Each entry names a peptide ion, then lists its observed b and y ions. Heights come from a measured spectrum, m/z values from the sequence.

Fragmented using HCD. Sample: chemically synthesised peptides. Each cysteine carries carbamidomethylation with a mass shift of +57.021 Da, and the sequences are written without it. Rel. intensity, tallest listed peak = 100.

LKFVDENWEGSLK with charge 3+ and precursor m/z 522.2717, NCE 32
<peaks>
147.113 / 30.6 = y1
242.186 / 25.0 = b2
260.197 / 13.9 = y2
302.179 / 2.0 = b5^2
347.229 / 8.6 = y3
360.190 / 6.7 = y6^2
366.700 / 1.9 = b6^2
389.255 / 9.4 = b3
404.250 / 100.0 = y4
417.211 / 1.9 = y7^2
488.323 / 11.3 = b4
533.293 / 76.3 = y5
603.350 / 13.8 = b5
719.372 / 34.5 = y6
726.362 / 11.0 = y12^2
732.393 / 9.4 = b6
833.415 / 9.7 = y7
846.436 / 16.3 = b7
1032.515 / 3.8 = b8
1077.485 / 5.2 = y9
</peaks>

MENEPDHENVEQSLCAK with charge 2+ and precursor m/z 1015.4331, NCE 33
<peaks>
147.113 / 25.1 = y1
218.150 / 44.8 = y2
261.090 / 38.5 = b2
375.133 / 41.2 = b3
378.181 / 100.0 = y3
491.265 / 28.8 = y4
504.176 / 30.1 = b4
548.704 / 2.8 = b9^2
578.297 / 40.8 = y5
598.238 / 3.4 = b10^2
601.229 / 2.0 = b5
657.809 / 23.6 = y11^2
662.759 / 6.5 = b11^2
706.355 / 23.3 = y6
715.322 / 8.2 = y12^2
716.256 / 2.9 = b6
726.788 / 9.5 = b12^2
763.849 / 74.5 = y13^2
770.304 / 12.2 = b13^2
828.370 / 6.9 = y14^2
835.398 / 36.1 = y7
853.315 / 18.9 = b7
885.392 / 22.7 = y15^2
934.466 / 13.9 = y8
949.913 / 5.8 = y16^2
982.357 / 20.9 = b8
1048.509 / 32.5 = y9
1096.400 / 18.8 = b9
1177.552 / 26.0 = y10
1195.468 / 24.4 = b10
1314.611 / 21.2 = y11
1324.511 / 28.5 = b11
1429.638 / 6.8 = y12
1452.570 / 15.3 = b12
1526.690 / 44.6 = y13
1539.602 / 7.6 = b13
1652.686 / 7.6 = b14
</peaks>

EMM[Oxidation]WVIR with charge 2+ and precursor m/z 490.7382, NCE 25
<peaks>
175.119 / 39.3 = y1
261.090 / 6.1 = b2
288.203 / 69.6 = y2
360.697 / 38.0 = y5^2
387.271 / 64.5 = y3
408.126 / 5.7 = b3
426.217 / 11.6 = y6^2
573.351 / 100.0 = y4
594.205 / 1.3 = b4
693.273 / 1.5 = b5
720.386 / 37.5 = y5
851.427 / 1.5 = y6
</peaks>

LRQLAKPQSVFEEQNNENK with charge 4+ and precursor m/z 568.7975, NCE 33
<peaks>
147.113 / 17.9 = y1
261.156 / 44.7 = y2
270.192 / 15.4 = b2
291.690 / 1.1 = b5^2
309.646 / 2.1 = y5^2
341.542 / 1.9 = b9^3
355.737 / 1.7 = b6^2
373.675 / 4.2 = y6^2
390.198 / 16.2 = y3
398.251 / 7.6 = b3
404.264 / 1.4 = b7^2
438.196 / 1.3 = y7^2
468.293 / 11.1 = b8^2
504.241 / 40.8 = y4
511.335 / 28.5 = b4
511.809 / 45.6 = b9^2
561.343 / 94.5 = b10^2
582.372 / 80.1 = b5
590.316 / 1.9 = b15^3
618.284 / 100.0 = y5
634.877 / 59.4 = b11^2
671.345 / 3.6 = b17^3
699.399 / 72.2 = b12^2
710.467 / 45.8 = b6
746.343 / 24.7 = y6
763.920 / 34.6 = b13^2
827.949 / 6.7 = b14^2
875.385 / 15.6 = y7
884.971 / 2.0 = b15^2
935.578 / 6.3 = b8
1004.428 / 4.3 = y8
1121.679 / 2.2 = b10
1151.496 / 2.0 = y9
</peaks>

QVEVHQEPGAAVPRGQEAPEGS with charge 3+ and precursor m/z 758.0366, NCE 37
<peaks>
106.050 / 28.5 = y1
163.071 / 25.0 = y2
228.134 / 14.9 = b2
292.114 / 6.9 = y3
297.156 / 11.9 = b5^2
357.177 / 22.3 = b3
389.167 / 100.0 = y4
456.245 / 10.2 = b4
460.204 / 6.3 = y5
465.717 / 2.1 = y9^2
502.743 / 3.9 = b9^2
538.262 / 9.2 = b10^2
573.781 / 4.2 = b11^2
593.304 / 30.2 = b5
721.363 / 17.3 = b6
778.402 / 1.5 = b15^2
850.405 / 28.1 = b7
906.953 / 17.5 = b17^2
930.428 / 2.2 = y9
942.472 / 11.8 = b18^2
947.458 / 3.9 = b8
1004.480 / 2.1 = b9
1027.480 / 80.8 = y10
1075.517 / 6.5 = b10
1126.549 / 8.9 = y11
1146.554 / 8.2 = b11
1197.586 / 7.7 = y12
1245.622 / 2.6 = b12
1325.644 / 1.8 = y14
1422.697 / 5.3 = y15
</peaks>

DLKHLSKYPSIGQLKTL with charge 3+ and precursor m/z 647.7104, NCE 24
<peaks>
132.102 / 77.4 = y1
229.118 / 55.1 = b2
233.150 / 100.0 = y2
357.213 / 11.5 = b3
361.245 / 12.9 = y3
411.745 / 20.5 = b7^2
478.792 / 90.8 = y9^2
493.277 / 97.6 = b8^2
541.803 / 23.7 = b9^2
585.319 / 25.6 = b10^2
607.356 / 28.8 = b5
641.861 / 30.3 = b11^2
659.409 / 44.4 = y6
667.888 / 22.5 = y12^2
724.430 / 44.8 = y13^2
734.401 / 21.9 = b13^2
790.943 / 53.9 = b14^2
792.959 / 85.2 = y14^2
854.991 / 77.1 = b15^2
956.578 / 53.3 = y9
985.547 / 26.9 = b8
</peaks>

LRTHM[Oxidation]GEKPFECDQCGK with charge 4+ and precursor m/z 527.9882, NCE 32
<peaks>
147.113 / 39.5 = y1
186.124 / 20.1 = b3^2
204.134 / 38.4 = y2
254.653 / 62.6 = b4^2
328.171 / 46.0 = b5^2
364.165 / 45.6 = y3
384.144 / 18.7 = y6^2
421.203 / 16.0 = b7^2
448.224 / 14.6 = b11^3
492.223 / 57.2 = y4
501.567 / 24.5 = b12^3
508.299 / 100.0 = b4
539.910 / 40.5 = b13^3
570.726 / 20.7 = y9^2
607.250 / 54.8 = y5
634.774 / 25.3 = y10^2
671.832 / 35.2 = b11^2
727.806 / 58.9 = y12^2
767.281 / 90.2 = y6
801.323 / 27.0 = y13^2
809.361 / 22.9 = b13^2
896.324 / 27.9 = y7
1140.445 / 33.0 = y9
</peaks>

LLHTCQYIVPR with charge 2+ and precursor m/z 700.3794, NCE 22
<peaks>
272.172 / 26.4 = y2
364.234 / 18.6 = b3
371.240 / 9.9 = y3
465.282 / 4.4 = b4
587.295 / 100.0 = y9^2
643.837 / 13.0 = y10^2
916.435 / 3.6 = b7
935.477 / 12.2 = y7
1029.519 / 3.7 = b8
1036.524 / 20.0 = y8
1128.587 / 16.8 = b9
1173.583 / 4.7 = y9
</peaks>

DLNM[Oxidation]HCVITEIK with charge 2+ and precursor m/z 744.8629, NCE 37
<peaks>
147.113 / 100.0 = y1
229.118 / 32.2 = b2
260.197 / 95.8 = y2
343.161 / 27.1 = b3
389.239 / 10.3 = y3
490.197 / 8.6 = b4
490.287 / 28.6 = y4
500.268 / 17.4 = y8^2
603.371 / 18.8 = y5
627.255 / 10.1 = b5
702.440 / 12.8 = y6
787.286 / 25.1 = b6
862.470 / 28.2 = y7
886.355 / 19.2 = b7
999.529 / 20.6 = y8
1100.486 / 6.4 = b9
</peaks>

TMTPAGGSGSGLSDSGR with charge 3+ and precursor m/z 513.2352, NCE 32
<peaks>
175.119 / 6.5 = y1
232.140 / 3.7 = y2
233.095 / 3.1 = b2
261.119 / 2.5 = y5^2
317.661 / 1.8 = y6^2
319.172 / 35.2 = y3
334.143 / 1.7 = b3
389.688 / 0.9 = y8^2
434.199 / 28.4 = y4
521.231 / 100.0 = y5
554.255 / 1.4 = y13^2
634.315 / 10.7 = y6
653.305 / 0.9 = y15^2
691.337 / 14.4 = y7
778.369 / 2.3 = y8
835.390 / 1.0 = y9
904.383 / 2.4 = b11
</peaks>

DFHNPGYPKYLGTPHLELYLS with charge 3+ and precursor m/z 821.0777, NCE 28
<peaks>
106.050 / 17.7 = y1
110.071 / 14.4 = Imm-H
219.134 / 54.8 = y2
263.103 / 4.7 = b2
382.197 / 6.7 = y3
400.162 / 45.9 = b3
514.204 / 100.0 = b4
610.280 / 21.7 = b10^2
666.822 / 15.3 = b11^2
668.279 / 7.2 = b6
815.946 / 6.9 = y14^2
831.342 / 47.7 = b7
862.913 / 15.0 = b15^2
919.455 / 19.2 = b16^2
971.520 / 11.7 = y8
974.514 / 20.8 = y17^2
983.976 / 38.3 = b17^2
1031.536 / 19.1 = y18^2
1040.518 / 64.9 = b18^2
1122.050 / 61.4 = b19^2
1129.589 / 13.2 = y10
</peaks>

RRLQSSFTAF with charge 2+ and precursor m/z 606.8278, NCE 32
<peaks>
166.086 / 89.0 = y1
237.123 / 48.0 = y2
321.196 / 12.7 = b5^2
364.712 / 21.0 = b6^2
438.246 / 35.0 = b7^2
488.770 / 95.8 = b8^2
524.288 / 100.0 = b9^2
1047.569 / 11.4 = b9
</peaks>

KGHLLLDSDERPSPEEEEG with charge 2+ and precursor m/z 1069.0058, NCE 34
<peaks>
186.124 / 13.5 = b2
323.183 / 72.6 = b3
436.267 / 93.9 = b4
549.351 / 78.3 = b5
662.435 / 40.6 = b6
689.262 / 24.4 = y6
777.462 / 31.1 = b7
837.926 / 12.2 = b15^2
873.347 / 23.4 = y8
902.447 / 9.3 = b16^2
966.969 / 10.7 = b17^2
976.448 / 22.4 = y17^2
979.521 / 26.8 = b9
1004.958 / 5.7 = y18^2
1029.448 / 24.0 = y9
1031.490 / 12.5 = b18^2
1108.563 / 4.8 = b10
1158.491 / 100.0 = y10
1264.664 / 8.5 = b11
1273.518 / 7.7 = y11
1360.550 / 39.5 = y12
1475.577 / 24.2 = y13
1588.661 / 8.6 = y14
</peaks>